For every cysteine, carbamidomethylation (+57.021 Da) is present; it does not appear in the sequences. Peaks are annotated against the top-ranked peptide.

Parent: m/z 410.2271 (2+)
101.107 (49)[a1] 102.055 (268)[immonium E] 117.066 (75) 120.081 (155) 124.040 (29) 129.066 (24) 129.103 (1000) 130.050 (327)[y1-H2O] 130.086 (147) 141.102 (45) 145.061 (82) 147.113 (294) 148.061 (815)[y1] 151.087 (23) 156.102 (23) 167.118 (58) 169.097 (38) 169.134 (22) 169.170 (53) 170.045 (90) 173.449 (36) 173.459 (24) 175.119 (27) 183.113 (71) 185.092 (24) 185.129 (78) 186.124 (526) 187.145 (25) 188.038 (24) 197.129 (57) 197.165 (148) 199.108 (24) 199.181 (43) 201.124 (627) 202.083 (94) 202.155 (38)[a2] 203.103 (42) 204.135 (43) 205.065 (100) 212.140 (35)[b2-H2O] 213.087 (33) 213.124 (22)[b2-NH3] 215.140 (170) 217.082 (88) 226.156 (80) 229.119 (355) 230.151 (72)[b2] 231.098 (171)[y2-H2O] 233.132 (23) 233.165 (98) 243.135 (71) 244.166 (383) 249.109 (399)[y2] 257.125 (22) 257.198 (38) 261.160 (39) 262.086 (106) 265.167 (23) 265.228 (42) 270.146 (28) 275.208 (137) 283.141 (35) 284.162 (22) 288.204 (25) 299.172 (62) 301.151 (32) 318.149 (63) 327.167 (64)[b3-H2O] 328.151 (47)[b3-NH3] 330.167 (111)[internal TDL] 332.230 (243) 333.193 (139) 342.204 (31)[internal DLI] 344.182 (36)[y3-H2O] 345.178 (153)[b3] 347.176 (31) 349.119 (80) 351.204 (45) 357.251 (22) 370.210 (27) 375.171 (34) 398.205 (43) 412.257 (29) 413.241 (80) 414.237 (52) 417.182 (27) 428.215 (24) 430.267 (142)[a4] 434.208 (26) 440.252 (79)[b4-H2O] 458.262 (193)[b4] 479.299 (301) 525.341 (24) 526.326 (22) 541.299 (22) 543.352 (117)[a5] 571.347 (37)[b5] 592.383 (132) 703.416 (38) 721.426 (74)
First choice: KTDLITE
Certainty: 0.99
Could also be: n/a
Formula: C35H62N8O14; Calculated mass: 818.4385 Da; Mass error: +1.3 ppm; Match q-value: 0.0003; Protein match: Carbon starvation protein CstA (cstA, D5RAZ0)

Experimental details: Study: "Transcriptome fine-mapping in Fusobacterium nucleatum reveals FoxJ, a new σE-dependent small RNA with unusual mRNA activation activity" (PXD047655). The analysed material came from Fusobacterium nucleatum subsp. nucleatum ATCC 23726. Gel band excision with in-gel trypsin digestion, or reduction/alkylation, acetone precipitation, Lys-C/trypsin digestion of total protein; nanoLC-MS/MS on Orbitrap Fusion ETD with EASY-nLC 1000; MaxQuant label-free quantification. Conditions of this sample: strain: ATCC 23726; material: cells; genome: NZ_CP028109.1. Proteins were subjected to digestion with trypsin. Acquisition details: instrument Orbitrap Fusion, fragmentation HCD.